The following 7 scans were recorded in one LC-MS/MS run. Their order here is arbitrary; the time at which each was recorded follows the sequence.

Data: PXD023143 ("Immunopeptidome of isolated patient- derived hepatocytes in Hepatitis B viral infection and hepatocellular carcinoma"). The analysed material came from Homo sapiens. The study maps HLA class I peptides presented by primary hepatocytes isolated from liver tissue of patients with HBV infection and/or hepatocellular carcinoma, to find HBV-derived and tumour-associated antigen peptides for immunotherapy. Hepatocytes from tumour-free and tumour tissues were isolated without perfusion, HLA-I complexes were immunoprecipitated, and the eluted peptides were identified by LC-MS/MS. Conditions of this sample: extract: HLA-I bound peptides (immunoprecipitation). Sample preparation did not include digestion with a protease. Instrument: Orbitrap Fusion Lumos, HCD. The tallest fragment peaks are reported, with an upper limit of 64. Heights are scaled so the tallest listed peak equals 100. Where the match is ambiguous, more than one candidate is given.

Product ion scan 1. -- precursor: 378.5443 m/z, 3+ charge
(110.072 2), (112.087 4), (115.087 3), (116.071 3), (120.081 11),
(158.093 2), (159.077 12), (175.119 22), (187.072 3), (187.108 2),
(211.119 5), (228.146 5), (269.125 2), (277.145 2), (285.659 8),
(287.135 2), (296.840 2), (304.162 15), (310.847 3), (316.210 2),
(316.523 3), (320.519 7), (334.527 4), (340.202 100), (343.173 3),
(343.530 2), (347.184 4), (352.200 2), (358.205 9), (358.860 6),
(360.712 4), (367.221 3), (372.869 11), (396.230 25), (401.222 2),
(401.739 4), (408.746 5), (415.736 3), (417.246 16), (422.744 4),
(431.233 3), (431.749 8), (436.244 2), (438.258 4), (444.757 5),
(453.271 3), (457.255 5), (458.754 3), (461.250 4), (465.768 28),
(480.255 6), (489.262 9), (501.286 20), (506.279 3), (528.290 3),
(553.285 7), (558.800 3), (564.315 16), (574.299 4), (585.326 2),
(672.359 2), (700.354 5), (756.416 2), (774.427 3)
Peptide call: DARARFLER (99%)
Ions assigned:
  112.087 imm R-NH3
  120.081 imm F
  158.093 y1-NH3
  159.077 a2
  175.119 y1
  187.072 b2
  228.146 internal-AR
  277.145 b5-NH3++
  285.659 b5++
  287.135 y2-NH3
  304.162 y2
  316.523 y7+++
  340.202 y8+++
  343.173 b3
  352.200 y5-NH3++
  360.712 y5++
  372.869 precursor-NH3+++
  396.230 y6++
  415.736 b7++
  417.246 y3
  465.768 y7-NH3++
  480.255 b8++
  501.286 y8-NH3++
  553.285 b5-NH3
  564.315 y4
  700.354 b6-NH3
  774.427 y6-NH3
Eluted at 35.5 min

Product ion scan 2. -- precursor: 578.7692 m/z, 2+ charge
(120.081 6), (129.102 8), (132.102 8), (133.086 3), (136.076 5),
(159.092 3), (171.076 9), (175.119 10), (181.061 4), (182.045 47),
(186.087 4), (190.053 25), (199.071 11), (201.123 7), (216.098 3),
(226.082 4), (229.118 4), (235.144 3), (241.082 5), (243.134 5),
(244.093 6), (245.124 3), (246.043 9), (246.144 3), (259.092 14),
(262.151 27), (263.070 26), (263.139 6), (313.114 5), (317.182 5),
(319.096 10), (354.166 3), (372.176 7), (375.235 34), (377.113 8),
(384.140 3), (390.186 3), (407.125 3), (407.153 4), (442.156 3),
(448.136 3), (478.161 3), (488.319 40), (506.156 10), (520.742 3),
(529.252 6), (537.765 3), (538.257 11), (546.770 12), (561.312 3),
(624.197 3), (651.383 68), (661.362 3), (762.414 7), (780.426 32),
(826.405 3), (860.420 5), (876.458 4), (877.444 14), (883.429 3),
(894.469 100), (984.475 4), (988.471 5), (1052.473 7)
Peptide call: DM(ox)NEYLLSR (99%)
Ions assigned:
  136.076 imm Y
  175.119 y1
  199.071 b2-CH4SO
  201.123 internal-LS
  216.098 internal-NE-CO
  226.082 internal-NE-H2O
  244.093 internal-NE
  245.124 y2-NH3
  262.151 y2
  263.070 b2
  313.114 b3-CH4SO
  375.235 y3
  377.113 b3
  407.153 internal-NEY
  442.156 b4-CH4SO
  478.161 a4
  488.319 y4
  506.156 b4
  546.770 precursor-CH4SO++
  651.383 y5
  762.414 y6-H2O
  780.426 y6
  876.458 y7-H2O
  877.444 y7-NH3
  894.469 y7
Eluted at 50.0 min

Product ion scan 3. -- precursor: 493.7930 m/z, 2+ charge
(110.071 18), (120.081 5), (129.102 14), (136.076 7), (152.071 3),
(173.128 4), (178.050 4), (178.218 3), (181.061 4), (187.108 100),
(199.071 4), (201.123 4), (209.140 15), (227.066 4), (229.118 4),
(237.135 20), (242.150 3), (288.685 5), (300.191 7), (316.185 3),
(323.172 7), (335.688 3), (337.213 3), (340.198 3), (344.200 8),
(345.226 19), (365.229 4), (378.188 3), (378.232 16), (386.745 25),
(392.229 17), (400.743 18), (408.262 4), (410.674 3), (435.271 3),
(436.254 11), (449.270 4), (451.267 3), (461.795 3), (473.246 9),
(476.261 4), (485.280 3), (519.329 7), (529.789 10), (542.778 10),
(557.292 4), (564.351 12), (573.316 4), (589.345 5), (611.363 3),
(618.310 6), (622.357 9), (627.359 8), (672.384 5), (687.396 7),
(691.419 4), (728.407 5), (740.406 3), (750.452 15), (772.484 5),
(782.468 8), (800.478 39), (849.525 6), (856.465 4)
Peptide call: HVKPPQLPA (99%)
Ions assigned:
  110.071 imm H
  187.108 y2
  209.140 a2
  237.135 b2
  242.150 internal-QL
  300.191 y3
  323.172 internal-PPQ
  335.688 b6-NH3++
  344.200 b6++
  365.229 b3
  392.229 b7-NH3++
  400.743 b7++
  436.254 internal-PPQL
  449.270 b8++
  451.267 internal-KPPQ
  485.280 precursor-NH3++
  622.357 y6
  687.396 b6
  750.452 y7
  772.484 a7
  782.468 b7-H2O
  800.478 b7
  849.525 y8
Eluted at 39.3 min

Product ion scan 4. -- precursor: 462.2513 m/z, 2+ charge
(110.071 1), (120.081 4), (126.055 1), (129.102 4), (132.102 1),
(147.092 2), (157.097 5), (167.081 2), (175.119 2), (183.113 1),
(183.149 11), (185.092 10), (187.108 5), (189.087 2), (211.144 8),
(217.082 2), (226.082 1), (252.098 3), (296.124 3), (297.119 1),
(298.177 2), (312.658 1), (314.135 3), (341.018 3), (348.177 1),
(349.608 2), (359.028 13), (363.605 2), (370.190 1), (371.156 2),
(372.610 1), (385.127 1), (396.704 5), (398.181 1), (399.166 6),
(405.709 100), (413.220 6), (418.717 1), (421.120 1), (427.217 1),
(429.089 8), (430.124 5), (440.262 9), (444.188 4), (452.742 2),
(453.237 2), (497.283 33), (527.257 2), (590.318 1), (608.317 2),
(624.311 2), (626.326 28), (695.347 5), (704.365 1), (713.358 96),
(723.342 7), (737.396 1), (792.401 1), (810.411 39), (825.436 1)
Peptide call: LPSEGPRPA (99%)
Ions assigned:
  157.097 internal-PS-CO
  167.081 internal-PS-H2O
  183.149 a2
  185.092 internal-PS
  187.108 y2
  189.087 internal-SE-CO
  211.144 b2
  217.082 internal-SE
  296.124 internal-PSE-H2O
  298.177 b3
  314.135 internal-PSE
  348.177 y7-H2O++
  371.156 internal-PSEG
  396.704 y8-H2O++
  405.709 y8++
  427.217 b4
  440.262 y4
  497.283 y5
  608.317 y6-H2O
  624.311 internal-PSEGPR
  626.326 y6
  695.347 y7-H2O
  713.358 y7
  737.396 b7
  792.401 y8-H2O
  810.411 y8
Eluted at 32.6 min

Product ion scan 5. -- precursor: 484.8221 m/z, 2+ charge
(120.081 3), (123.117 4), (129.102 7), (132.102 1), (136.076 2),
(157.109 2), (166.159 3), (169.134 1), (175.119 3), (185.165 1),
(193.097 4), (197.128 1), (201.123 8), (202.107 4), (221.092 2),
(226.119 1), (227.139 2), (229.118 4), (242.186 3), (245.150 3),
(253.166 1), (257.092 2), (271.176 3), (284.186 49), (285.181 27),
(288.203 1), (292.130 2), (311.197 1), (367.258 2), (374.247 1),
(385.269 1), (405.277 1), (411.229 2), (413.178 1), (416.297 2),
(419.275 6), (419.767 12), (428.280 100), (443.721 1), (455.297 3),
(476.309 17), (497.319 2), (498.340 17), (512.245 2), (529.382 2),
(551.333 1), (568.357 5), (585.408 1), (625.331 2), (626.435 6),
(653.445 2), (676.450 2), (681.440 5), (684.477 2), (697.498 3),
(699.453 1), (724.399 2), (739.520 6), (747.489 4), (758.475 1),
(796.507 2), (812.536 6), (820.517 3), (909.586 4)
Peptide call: RQVLALRI (99%)
Ions assigned:
  132.102 y1
  271.176 y2-NH3
  288.203 y2
  419.275 b7++
  455.297 y4-NH3
  476.309 precursor-NH3++
  497.319 b4
  551.333 b5-NH3
  568.357 b5
  585.408 y5
  653.445 a6
  681.440 b6
  684.477 y6
  812.536 y7
  820.517 b7-NH3
Eluted at 57.3 min

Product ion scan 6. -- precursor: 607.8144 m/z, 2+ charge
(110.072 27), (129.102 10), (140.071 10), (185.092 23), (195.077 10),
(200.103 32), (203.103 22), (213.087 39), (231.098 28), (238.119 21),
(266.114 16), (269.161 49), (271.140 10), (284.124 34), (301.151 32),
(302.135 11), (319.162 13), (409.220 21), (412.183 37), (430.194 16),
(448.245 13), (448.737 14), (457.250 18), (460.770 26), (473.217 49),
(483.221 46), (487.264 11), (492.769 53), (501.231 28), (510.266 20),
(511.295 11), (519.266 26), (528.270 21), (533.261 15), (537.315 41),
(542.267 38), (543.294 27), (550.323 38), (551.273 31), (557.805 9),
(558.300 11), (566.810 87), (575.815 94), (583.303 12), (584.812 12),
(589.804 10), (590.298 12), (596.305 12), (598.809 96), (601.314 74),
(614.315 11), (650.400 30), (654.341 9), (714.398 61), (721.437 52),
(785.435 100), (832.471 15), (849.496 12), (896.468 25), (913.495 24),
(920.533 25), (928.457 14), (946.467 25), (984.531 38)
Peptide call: ETAQAIKGM(ox)HI (99%)
Ions assigned:
  110.072 imm H
  200.103 internal-AQ
  203.103 a2
  213.087 b2-H2O
  231.098 b2
  269.161 y2
  271.140 internal-AQA
  284.124 b3-H2O
  301.151 internal-TAQ
  302.135 b3
  409.220 y4-CH4SO
  412.183 b4-H2O
  430.194 b4
  448.737 y8-NH3++
  457.250 y8++
  460.770 y9-CH4SO++
  473.217 y4
  483.221 b5-H2O
  492.769 y9++
  501.231 b5
  511.295 y10-CH4SO++
  533.261 b10-H2O++
  537.315 y5-CH4SO
  542.267 b10++
  543.294 y10++
  575.815 precursor-CH4SO++
  596.305 b6-H2O
  598.809 precursor-H2O++
  601.314 y5
  614.315 b6
  650.400 y6-CH4SO
  714.398 y6
  721.437 y7-CH4SO
  785.435 y7
  849.496 y8-CH4SO
  896.468 y8-NH3
  913.495 y8
  920.533 y9-CH4SO
  928.457 b9-H2O
  946.467 b9
  984.531 y9
Eluted at 32.3 min

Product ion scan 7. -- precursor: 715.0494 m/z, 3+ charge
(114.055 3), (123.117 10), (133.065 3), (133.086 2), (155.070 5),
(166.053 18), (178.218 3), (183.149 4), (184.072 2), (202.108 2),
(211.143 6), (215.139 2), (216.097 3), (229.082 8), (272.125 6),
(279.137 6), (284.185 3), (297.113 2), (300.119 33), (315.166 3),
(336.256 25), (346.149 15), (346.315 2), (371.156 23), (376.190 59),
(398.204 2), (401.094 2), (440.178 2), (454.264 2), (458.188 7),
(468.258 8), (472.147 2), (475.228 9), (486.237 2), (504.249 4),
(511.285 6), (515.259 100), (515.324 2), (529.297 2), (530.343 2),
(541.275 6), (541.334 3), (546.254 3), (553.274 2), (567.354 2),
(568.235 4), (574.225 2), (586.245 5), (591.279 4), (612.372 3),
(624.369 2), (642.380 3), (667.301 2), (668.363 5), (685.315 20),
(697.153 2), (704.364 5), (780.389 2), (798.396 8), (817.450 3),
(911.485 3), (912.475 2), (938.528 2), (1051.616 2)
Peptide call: (ac)-ADAASQVLLGSGLTILSQPLM(ox) (99%)
Ions assigned:
  114.055 b1
  166.053 y1
  183.149 internal-PL-CO
  211.143 internal-PL
  215.139 y2-CH4SO
  216.097 internal-SQ
  229.082 b2
  272.125 a3
  279.137 y2
  300.119 b3
  315.166 internal-SQV
  371.156 b4
  376.190 y3
  440.178 b5-H2O
  458.188 b5
  486.237 y4-H2O
  504.249 y4
  568.235 b6-H2O
  586.245 b6
  591.279 y5
  667.301 b7-H2O
  685.315 b7
  704.364 y6
  780.389 b8-H2O
  798.396 b8
  817.450 y7
  911.485 b9
Eluted at 113.7 min